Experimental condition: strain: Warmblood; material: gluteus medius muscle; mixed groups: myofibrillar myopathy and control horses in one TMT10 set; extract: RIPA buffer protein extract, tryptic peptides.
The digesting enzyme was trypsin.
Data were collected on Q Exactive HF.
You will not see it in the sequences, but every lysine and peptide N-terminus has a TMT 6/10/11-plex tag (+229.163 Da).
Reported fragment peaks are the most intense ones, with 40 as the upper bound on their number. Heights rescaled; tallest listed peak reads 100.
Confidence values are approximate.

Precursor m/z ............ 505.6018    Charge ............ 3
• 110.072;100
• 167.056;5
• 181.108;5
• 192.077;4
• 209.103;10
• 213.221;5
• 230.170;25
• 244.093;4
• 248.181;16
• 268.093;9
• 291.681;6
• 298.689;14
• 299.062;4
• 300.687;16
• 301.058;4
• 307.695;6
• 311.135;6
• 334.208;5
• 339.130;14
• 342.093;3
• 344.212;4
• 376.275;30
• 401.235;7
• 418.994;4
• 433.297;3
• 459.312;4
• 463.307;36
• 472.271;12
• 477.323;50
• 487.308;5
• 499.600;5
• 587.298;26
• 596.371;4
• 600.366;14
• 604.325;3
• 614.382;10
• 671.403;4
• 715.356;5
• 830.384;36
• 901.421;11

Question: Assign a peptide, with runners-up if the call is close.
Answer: NGADQDAHTK - confident

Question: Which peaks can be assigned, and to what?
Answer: 376.275: y1, 477.323: y2, 614.382: y3, 307.695: y3 2+, 344.212: b1, 401.235: b2, 472.271: b3, 587.298: b4, 715.356: b5, 830.384: b6, 901.421: b7, 459.312: y2-H2O, 596.371: y3-H2O, 298.689: y3-H2O 2+, 334.208: y4-H2O 2+, 499.600: parent-H2O 3+, 181.108: internal-AH-CO, 209.103: internal-AH, 244.093: internal-DQ, 110.072: imm. H, 230.170: tag ion

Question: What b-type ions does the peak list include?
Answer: b1, b2, b3, b4, b5, b6 and b7.

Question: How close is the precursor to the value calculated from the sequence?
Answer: The calculated m/z comes out at 505.6036, for an error of -3.6 ppm.

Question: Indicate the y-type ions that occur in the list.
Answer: y1, y2 and y3.